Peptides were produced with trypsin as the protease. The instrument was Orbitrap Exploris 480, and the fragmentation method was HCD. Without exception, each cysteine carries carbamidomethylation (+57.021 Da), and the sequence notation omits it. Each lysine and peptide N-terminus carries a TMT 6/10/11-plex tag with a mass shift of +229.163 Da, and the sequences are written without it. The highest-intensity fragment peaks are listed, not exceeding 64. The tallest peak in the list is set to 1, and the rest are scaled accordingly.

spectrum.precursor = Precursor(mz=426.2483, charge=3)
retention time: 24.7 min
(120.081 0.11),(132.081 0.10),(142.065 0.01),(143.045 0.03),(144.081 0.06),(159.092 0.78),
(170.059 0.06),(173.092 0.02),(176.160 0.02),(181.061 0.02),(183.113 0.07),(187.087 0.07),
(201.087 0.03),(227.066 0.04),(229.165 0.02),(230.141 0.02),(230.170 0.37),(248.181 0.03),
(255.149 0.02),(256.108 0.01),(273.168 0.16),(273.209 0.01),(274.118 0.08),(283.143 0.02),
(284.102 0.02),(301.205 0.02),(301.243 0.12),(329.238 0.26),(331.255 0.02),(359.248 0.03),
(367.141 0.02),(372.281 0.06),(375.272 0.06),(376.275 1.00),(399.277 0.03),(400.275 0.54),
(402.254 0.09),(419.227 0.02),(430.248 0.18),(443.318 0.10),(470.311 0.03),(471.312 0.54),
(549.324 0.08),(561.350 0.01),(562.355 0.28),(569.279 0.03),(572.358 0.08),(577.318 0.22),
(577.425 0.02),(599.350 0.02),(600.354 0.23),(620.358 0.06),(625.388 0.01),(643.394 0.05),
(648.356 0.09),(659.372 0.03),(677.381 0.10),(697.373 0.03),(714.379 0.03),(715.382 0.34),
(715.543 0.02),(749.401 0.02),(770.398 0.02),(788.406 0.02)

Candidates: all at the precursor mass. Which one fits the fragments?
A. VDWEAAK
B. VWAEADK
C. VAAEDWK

VAAEDWK, candidate C.

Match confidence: 98%
Fragment ions: Imm-W = 159.092, AE-CO internal = 173.092, AE internal = 201.087, whole tag = 230.170, y2-NH3²⁺ = 273.168, a1 = 301.243, b1 = 329.238, y1-NH3 = 359.248, a2 = 372.281, y1 = 376.275, b2 = 400.275, a3 = 443.318, b3 = 471.312, y2 = 562.355, a4 = 572.358, b4 = 600.354, y3-H2O = 659.372, y3 = 677.381, b5-H2O = 697.373, b5 = 715.382, y4-H2O = 788.406